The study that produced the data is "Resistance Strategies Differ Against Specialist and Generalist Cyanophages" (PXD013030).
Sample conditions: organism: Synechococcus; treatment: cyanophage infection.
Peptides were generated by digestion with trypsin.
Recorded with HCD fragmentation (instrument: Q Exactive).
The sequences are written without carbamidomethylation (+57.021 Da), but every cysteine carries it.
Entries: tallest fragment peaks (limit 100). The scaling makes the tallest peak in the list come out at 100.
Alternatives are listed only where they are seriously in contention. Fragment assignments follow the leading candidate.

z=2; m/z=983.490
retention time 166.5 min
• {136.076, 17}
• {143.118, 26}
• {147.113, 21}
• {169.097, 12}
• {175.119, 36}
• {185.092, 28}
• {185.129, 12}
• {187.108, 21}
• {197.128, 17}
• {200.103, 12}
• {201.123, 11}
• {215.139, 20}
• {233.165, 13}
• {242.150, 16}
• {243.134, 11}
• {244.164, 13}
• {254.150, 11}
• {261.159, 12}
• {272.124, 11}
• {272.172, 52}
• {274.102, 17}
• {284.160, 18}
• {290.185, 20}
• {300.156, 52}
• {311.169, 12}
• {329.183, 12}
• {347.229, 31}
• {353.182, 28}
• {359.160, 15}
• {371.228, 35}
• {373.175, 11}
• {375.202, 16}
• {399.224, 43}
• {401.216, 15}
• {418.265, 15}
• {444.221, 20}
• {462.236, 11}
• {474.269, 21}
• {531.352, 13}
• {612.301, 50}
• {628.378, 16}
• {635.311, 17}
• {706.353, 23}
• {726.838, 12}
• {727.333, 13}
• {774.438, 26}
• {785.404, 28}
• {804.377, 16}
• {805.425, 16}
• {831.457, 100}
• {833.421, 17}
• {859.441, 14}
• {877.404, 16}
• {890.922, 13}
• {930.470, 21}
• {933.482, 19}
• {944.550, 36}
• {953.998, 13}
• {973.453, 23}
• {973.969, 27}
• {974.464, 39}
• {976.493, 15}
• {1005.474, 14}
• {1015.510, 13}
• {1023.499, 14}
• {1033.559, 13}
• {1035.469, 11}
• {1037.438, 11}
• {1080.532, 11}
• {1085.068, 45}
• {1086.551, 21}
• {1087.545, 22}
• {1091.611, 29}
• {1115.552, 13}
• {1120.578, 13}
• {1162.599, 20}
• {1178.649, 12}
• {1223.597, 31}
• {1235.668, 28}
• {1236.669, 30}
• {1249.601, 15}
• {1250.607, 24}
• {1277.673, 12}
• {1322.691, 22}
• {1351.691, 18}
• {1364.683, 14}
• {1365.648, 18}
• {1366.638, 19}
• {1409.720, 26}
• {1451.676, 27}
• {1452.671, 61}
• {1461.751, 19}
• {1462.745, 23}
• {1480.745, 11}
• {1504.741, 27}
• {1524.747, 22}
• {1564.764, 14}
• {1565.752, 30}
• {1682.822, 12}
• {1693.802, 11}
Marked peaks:
- 147.113: y1+ +K
- 347.229: y3+ +SL
- 418.265: y4+ +A
- 531.352: y5+ +L
- 774.438: y8+ +GGE
- 831.457: y9+ +G
- 944.550: y10+ +I
- 1091.611: y11+ +F
- 1178.649: y12+ +S
- 1235.668: y13+ +G
- 1322.691: y14+ +S
- 1409.720: y15+ +S
- 1524.747: y16+ +D
- 1682.822: y18+ +SA
- 185.092: b2+ +[Acetyl]-AA
- 284.160: b3+ +V
- 353.182: b4-H2O+
- 274.102: int(SAD)
- 300.156: int(GEL)
- 329.183: int(AVSA)
- 373.175: int(VSAD)
- 375.202: int(FIGG)
- 1236.669: y13+ 13C
Possible identities:
#1 [Acetyl]-AAVSADSSGSFIGGGELASLK | 80%
Observed mass: 1964.965 Da